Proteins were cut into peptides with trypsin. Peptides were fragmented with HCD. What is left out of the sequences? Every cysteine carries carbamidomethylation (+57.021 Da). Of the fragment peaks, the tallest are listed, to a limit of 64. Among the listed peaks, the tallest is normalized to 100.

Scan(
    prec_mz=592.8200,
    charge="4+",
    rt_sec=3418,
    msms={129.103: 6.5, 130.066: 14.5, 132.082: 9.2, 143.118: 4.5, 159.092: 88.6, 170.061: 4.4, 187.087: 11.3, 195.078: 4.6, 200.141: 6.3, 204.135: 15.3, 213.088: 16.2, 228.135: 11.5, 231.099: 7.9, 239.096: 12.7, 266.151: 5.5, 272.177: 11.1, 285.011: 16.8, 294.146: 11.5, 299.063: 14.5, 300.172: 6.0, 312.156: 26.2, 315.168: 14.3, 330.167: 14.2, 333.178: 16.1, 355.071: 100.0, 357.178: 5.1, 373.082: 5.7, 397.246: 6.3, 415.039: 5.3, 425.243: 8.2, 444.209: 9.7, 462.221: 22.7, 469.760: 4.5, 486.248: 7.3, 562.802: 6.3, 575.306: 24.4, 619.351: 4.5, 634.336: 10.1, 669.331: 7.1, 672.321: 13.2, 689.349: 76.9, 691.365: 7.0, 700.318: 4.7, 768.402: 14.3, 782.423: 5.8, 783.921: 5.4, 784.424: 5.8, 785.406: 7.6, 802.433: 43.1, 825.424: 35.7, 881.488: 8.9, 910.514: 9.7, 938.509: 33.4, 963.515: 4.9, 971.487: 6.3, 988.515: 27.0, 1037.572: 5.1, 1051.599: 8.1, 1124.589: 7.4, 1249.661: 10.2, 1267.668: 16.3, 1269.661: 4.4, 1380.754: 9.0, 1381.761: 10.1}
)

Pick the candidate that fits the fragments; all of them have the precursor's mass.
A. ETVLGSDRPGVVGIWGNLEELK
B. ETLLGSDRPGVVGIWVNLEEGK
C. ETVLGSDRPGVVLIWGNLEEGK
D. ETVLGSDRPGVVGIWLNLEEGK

Option D. Count the b and y ions that match: 9 for A, 6 for B, 8 for C and 14 for D.

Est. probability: 0.99
Peaks accounted for:
y1-H2O 129.103
Imm-W 159.092
LN-CO internal 200.141
y2 204.135
b2-H2O 213.088
LN internal 228.135
b2 231.099
IW-CO internal 272.177
IW internal 300.172
b3-H2O 312.156
y3-H2O 315.168
b3 330.167
y3 333.178
NLE internal 357.178
b4-H2O 425.243
y4-H2O 444.209
y4 462.221
y8-NH3²⁺ 486.248
y5 575.306
b13²⁺ 634.336
y6-NH3 672.321
y6 689.349
b15²⁺ 783.921
y7-H2O 784.424
y7-NH3 785.406
y7 802.433
y18²⁺ 963.515
y8-NH3 971.487
y8 988.515
b13-H2O 1249.661
b13 1267.668
b14 1380.754
b14 13C 1381.761